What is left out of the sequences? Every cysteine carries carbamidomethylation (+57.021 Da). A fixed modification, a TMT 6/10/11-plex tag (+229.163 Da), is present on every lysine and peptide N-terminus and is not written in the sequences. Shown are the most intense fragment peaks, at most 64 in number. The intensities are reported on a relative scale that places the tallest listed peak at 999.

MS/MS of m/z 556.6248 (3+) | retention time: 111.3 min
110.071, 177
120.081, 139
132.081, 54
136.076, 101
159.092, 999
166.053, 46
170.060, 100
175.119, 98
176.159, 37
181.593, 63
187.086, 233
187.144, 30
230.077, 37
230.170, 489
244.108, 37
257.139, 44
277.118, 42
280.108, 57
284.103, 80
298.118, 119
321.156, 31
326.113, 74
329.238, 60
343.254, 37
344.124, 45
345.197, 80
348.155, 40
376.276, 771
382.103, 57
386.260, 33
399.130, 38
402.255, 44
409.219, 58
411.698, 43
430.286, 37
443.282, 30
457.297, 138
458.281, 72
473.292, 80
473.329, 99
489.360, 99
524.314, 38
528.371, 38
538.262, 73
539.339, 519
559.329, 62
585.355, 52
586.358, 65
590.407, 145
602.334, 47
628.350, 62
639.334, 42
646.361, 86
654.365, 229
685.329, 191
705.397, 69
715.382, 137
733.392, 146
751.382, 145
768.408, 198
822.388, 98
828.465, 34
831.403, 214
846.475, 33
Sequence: DITSSIHFEAYR
Est. probability: 0.99
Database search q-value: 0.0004 | Measured neutral mass: 1666.853 Da | Residues whose order the peaks leave open: A10-Y11
Peak assignments: 175.119 y1, 409.219 y3, 538.262 y4, 685.329 y5, 822.388 y6, 411.698 y6^2+, 345.197 b1, 458.281 b2, 559.329 b3, 646.361 b4, 733.392 b5, 846.475 b6, 321.156 y2-17, 628.350 b4-18, 715.382 b5-18, 828.465 b6-18, 430.286 a2, 705.397 a5, 348.155 internal-FEA, 110.071 imm(H), 120.081 imm(F), 136.076 imm(Y), 230.170 cleaved tag

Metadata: Sample from Sus scrofa domesticus. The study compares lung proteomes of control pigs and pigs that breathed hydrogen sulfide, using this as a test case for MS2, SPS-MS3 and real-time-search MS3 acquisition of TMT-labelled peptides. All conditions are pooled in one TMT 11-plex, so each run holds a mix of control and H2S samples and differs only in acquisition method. Proteins were proteolysed with trypsin. For these measurements the instrument was Orbitrap Fusion Lumos and fragmentation was done by HCD.